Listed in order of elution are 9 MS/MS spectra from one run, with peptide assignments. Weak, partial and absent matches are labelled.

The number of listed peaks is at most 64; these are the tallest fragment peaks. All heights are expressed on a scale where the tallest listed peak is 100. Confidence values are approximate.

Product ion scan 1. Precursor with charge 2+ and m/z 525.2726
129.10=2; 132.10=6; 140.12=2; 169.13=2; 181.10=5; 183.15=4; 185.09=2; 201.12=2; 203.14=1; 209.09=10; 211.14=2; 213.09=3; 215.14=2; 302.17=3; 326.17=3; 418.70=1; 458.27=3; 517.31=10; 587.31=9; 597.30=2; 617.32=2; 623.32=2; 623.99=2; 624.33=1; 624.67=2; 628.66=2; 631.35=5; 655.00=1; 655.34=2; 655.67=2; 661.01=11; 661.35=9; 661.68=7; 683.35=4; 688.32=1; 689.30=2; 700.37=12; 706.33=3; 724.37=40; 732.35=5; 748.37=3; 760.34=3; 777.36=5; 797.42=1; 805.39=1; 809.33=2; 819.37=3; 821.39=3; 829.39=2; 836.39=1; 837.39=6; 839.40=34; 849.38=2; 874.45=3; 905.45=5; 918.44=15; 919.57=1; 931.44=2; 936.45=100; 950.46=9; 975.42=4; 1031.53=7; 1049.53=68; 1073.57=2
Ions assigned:
| m/z | ion |
|---|---|
| 183.15 | a2 |
| 185.09 | int. PS |
| 211.14 | b2 |
| 213.09 | int. PD |
| 302.17 | y3 |
| 326.17 | b3 |
| 458.27 | y4 |
| 587.31 | y5 |
| 724.37 | y6 |
| 732.35 | int. PDHERP |
| 748.37 | b6 |
| 821.39 | y7-H2O |
| 839.40 | y7 |
| 918.44 | y8-H2O |
| 936.45 | y8 |
Candidates:
#1 LPDHERPSV (prob. 0.98)
Modified residues: none | Monoisotopic mass: 1048.5302 Da | Error: +0.5 ppm | Explained intensity: 48% | Source protein: Autotaxin (ENPP2, Q13822) | Taxon: Homo sapiens

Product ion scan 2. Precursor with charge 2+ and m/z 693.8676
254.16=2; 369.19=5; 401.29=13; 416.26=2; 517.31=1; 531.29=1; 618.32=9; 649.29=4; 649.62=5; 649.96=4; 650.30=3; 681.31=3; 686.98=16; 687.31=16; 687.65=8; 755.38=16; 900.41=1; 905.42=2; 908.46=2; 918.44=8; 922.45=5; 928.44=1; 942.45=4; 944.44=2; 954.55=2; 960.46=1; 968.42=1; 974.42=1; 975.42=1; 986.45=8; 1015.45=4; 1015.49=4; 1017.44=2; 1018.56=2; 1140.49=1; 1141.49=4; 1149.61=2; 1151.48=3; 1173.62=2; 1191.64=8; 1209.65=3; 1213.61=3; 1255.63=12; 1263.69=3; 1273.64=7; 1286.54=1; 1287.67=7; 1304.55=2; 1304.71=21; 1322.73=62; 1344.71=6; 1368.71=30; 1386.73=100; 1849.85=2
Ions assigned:
| m/z | ion |
|---|---|
| 254.16 | b2 |
| 369.19 | b3 |
| 401.29 | y3 |
| 922.45 | b8-CH4SO |
| 954.55 | y8-CH4SO |
| 986.45 | b8 |
| 1191.64 | b10-CH4SO |
| 1255.63 | b10 |
| 1386.73 | prec |
Candidates:
#1 RPDQARM[Oxidation]DIRL (prob. 0.90)
Modified residues: oxidation on M7 | Monoisotopic mass: 1385.7198 Da | Error: +0.6 ppm | Explained intensity: 35% | Source protein: Cannabinoid receptor 1 (CNR1, P21554) | Taxon: Homo sapiens

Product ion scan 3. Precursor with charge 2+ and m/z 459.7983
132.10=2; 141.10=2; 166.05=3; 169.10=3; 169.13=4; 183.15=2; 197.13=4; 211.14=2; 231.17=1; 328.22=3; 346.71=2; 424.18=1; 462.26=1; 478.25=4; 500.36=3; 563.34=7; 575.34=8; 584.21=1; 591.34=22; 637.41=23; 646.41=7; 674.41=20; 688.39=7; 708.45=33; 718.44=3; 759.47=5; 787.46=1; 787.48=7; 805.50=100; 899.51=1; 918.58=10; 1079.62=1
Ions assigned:
| m/z | ion |
|---|---|
| 132.10 | y1 |
| 141.10 | int. PA-CO |
| 169.10 | int. PA |
| 183.15 | a2 |
| 211.14 | b2 |
| 231.17 | y2 |
| 462.26 | int. PAHR |
| 500.36 | y4 |
| 575.34 | b5 |
| 637.41 | y5 |
| 674.41 | int. PAHRLV |
| 708.45 | y6 |
| 805.50 | y7 |
Candidates:
#1 IPAHRLVL (prob. 0.99)
Modified residues: none | Monoisotopic mass: 917.5811 Da | Error: +1.1 ppm | Explained intensity: 69%

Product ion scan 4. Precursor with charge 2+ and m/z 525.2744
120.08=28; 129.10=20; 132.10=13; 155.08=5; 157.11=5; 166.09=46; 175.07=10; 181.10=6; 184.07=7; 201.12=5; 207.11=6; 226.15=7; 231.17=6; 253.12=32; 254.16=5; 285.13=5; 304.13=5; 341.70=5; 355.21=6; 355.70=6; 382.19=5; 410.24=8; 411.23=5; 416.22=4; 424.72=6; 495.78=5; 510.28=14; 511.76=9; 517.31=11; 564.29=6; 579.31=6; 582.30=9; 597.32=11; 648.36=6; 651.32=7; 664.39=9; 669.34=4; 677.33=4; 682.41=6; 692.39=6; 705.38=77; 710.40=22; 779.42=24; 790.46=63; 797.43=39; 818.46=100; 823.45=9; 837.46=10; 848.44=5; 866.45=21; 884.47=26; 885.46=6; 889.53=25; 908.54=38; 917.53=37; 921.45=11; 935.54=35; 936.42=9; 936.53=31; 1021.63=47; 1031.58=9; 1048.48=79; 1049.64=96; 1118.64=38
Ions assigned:
| m/z | ion |
|---|---|
| 120.08 | imm(F) |
| 166.09 | y1 |
| 226.15 | b2 |
| 253.12 | y2 |
| 355.21 | b3-H2O |
| 355.70 | b6^2 |
| 382.19 | int. PFH |
| 510.28 | b4 |
| 579.31 | b5-H2O |
| 582.30 | int. PFHSL |
| 597.32 | b5 |
| 677.33 | y6 |
| 682.41 | a6 |
| 692.39 | b6-H2O |
| 710.40 | b6 |
| 779.42 | b7-H2O |
| 797.43 | b7 |
| 866.45 | b8-H2O |
| 884.47 | b8 |
| 921.45 | y8 |
Candidates:
#1 KPFHSLSSF (prob. 0.99)
Modified residues: none | Monoisotopic mass: 1048.5342 Da | Error: +0.1 ppm | Explained intensity: 27% | Source protein: Zinc finger protein 136 (ZNF136, P52737) | Taxon: Homo sapiens

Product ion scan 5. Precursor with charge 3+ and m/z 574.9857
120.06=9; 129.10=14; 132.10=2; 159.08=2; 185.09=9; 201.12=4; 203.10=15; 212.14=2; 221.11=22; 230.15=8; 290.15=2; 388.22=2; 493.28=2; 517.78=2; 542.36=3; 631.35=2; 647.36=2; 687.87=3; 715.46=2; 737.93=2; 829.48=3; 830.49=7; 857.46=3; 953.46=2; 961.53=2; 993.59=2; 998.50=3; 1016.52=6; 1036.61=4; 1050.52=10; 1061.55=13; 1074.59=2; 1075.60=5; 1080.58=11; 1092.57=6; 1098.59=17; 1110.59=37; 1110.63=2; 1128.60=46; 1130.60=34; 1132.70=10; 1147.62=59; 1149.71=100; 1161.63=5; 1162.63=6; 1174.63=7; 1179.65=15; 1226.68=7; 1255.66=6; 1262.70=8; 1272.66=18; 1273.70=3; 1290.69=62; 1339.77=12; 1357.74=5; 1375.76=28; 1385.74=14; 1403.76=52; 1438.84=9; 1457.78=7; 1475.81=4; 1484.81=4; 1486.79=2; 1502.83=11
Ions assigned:
| m/z | ion |
|---|---|
| 203.10 | y2-H2O |
| 212.14 | b2-H2O |
| 221.11 | y2 |
| 230.15 | b2 |
| 687.87 | y12-H2O^2 |
| 961.53 | b8 |
| 1075.60 | b9 |
| 1162.63 | b10 |
| 1226.68 | b11-CH4SO |
| 1272.66 | b11-H2O |
| 1273.70 | y11-H2O |
| 1290.69 | b11 |
| 1339.77 | b12-CH4SO |
| 1385.74 | b12-H2O |
| 1403.76 | b12 |
| 1438.84 | b13-CH4SO |
| 1475.81 | y13-H2O |
| 1484.81 | b13-H2O |
| 1502.83 | b13 |
Candidates:
#1 TKTTIRLM[Oxidation]NSQLVTT (prob. 0.95)
Modified residues: oxidation on M8 | Monoisotopic mass: 1721.9346 Da | Error: +0.4 ppm | Explained intensity: 33% | Source protein: Beta-galactoside alpha-2,6-sialyltransferase 1 (ST6GAL1, P15907) | Taxon: Homo sapiens

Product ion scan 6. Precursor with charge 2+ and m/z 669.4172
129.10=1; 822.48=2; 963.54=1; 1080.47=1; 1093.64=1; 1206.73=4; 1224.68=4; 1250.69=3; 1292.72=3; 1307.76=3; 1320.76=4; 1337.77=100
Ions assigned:
| m/z | ion |
|---|---|
| 1093.64 | b9 |
| 1206.73 | b10 |
Candidates:
#1 RPDIKKVQQLL (prob. 0.60)
#2 something unlisted (prob. 0.40)

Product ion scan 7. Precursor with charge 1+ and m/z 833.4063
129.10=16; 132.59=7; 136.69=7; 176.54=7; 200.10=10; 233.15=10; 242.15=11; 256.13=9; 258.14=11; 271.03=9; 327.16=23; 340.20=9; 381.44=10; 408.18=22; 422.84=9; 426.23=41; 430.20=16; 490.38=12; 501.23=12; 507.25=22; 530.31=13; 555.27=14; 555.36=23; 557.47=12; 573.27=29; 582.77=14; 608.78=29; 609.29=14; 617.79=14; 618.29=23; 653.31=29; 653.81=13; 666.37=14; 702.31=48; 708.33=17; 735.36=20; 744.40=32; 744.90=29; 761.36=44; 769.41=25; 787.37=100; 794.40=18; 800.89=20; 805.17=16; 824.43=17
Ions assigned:
| m/z | ion |
|---|---|
| 242.15 | int. AAV |
| 256.13 | b3 |
| 327.16 | b4 |
| 408.18 | y3 |
| 426.23 | b5 |
| 507.25 | y4 |
| 573.27 | b6 |
| 702.31 | b7 |
| 769.41 | prec-CH4SO |
Candidates:
#1 SPAAVM[Oxidation]EL (prob. 0.90)
Modified residues: oxidation on M6 | Monoisotopic mass: 832.4001 Da | Error: -1.2 ppm | Explained intensity: 26% | Source protein: Fucose mutarotase (FUOM, A2VDF0) | Taxon: Homo sapiens

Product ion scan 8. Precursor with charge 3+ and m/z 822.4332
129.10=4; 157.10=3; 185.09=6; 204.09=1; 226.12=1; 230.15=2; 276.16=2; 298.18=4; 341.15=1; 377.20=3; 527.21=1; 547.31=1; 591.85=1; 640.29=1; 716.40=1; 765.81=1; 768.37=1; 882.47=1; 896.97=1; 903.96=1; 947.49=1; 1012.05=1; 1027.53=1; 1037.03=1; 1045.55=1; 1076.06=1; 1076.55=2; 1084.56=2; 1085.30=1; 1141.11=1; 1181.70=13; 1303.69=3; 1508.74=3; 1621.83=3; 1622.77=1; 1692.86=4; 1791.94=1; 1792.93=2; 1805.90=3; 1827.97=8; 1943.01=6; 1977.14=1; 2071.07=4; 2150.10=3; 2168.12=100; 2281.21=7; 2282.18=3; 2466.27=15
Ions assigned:
| m/z | ion |
|---|---|
| 157.10 | a2 |
| 185.09 | b2 |
| 226.12 | int. PQ |
| 230.15 | int. TK |
| 276.16 | y2 |
| 298.18 | b3 |
| 341.15 | int. PQD |
| 377.20 | y3 |
| 527.21 | int. PQDGE |
| 547.31 | y5 |
| 640.29 | int. PQDGEL |
| 1084.56 | y20^2 |
| 1141.11 | y21^2 |
| 1805.90 | b17 |
| 1827.97 | y17 |
| 1943.01 | y18 |
| 2071.07 | y19 |
| 2150.10 | y20-H2O |
| 2168.12 | y20 |
| 2281.21 | y21 |
Candidates:
#1 SPLPQDGELTPRTGEINIAVTKE (prob. 0.90)
Modified residues: none | Monoisotopic mass: 2464.2809 Da | Error: -1.3 ppm | Explained intensity: 69% | Source protein: E3 ubiquitin-protein ligase RNF130 (RNF130, Q86XS8) | Taxon: Homo sapiens

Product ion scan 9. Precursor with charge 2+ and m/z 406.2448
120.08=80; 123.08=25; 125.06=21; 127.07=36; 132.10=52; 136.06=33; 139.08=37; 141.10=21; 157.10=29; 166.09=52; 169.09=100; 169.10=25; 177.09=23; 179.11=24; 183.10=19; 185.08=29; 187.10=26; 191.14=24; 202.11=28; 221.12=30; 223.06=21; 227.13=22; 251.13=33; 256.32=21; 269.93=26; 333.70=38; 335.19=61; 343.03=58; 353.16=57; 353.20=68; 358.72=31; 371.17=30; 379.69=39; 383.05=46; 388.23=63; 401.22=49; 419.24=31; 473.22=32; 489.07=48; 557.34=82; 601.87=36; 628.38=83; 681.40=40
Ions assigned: none
Candidates: no peptide assigned

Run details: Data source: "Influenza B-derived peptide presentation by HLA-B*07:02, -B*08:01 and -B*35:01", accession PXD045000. The sample originates from Homo sapiens. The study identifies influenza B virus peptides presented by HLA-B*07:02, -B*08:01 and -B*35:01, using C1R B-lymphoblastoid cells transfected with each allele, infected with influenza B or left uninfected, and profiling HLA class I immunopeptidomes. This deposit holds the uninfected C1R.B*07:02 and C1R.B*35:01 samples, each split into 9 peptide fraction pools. Recorded for this sample: strain: C1R.B*07:02; material: B-lymphoblastoid cells; genotype: transfected with HLA-B*07:02; treatment: uninfected; extract: HLA class I peptides immunopurified with W6/32 antibody; fraction: pool 8. Protease digestion: not performed. Note that the instrument was Q Exactive.